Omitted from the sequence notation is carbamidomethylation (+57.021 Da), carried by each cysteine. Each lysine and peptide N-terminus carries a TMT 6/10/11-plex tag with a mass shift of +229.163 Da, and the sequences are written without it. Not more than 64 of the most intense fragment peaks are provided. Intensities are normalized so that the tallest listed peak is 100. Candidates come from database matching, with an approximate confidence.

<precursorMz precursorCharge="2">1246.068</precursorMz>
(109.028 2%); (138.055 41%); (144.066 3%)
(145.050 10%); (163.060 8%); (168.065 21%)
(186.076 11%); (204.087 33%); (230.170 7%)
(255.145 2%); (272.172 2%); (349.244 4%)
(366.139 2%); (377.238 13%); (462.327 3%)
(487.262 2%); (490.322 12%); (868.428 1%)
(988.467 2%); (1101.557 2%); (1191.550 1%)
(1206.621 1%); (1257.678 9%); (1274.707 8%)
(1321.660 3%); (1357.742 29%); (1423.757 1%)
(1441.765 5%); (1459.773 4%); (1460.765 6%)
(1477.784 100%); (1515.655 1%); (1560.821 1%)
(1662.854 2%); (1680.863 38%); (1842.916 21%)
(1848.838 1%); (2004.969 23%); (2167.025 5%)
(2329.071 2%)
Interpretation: FLPSN[Glycan:HexNAc2Hex5]GSAPR - 0.90
Modifications: an N-glycan of composition HexNAc2Hex5 on N5
Elemental formula: C100[13C]4H168N17[15N]O51
Matched intensity: 79%
Cleavages seen: 4 of 9
Observed mass: 2490.121 Da
Ion assignments:
* 138.06 = HexNAc fragment
* 144.07 = HexNAc fragment
* 168.07 = HexNAc-2H2O
* 186.08 = HexNAc-H2O
* 204.09 = HexNAc
* 230.17 = tag ion
* 255.15 = y2-NH3
* 272.17 = y2
* 349.24 = a1
* 366.14 = HexHexNAc
* 377.24 = b1
* 462.33 = a2
* 487.26 = y5
* 490.32 = b2
* 1274.71 = Y0
* 1477.78 = Y1
* 1680.86 = Y2
* 1842.92 = Y3
* 2004.97 = Y4
* 2167.03 = Y5

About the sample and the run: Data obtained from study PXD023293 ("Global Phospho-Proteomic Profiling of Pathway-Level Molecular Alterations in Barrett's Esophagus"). The sample was obtained from Homo sapiens. Sample details: material: esophageal biopsy; multiplexed: Barrett's esophagus, paired adjacent normal and non-Barrett's control biopsies. For digestion, trypsin was used. Source instrument: Q Exactive HF-X. The software merged each recognised isotope cluster into one peak at charge 1.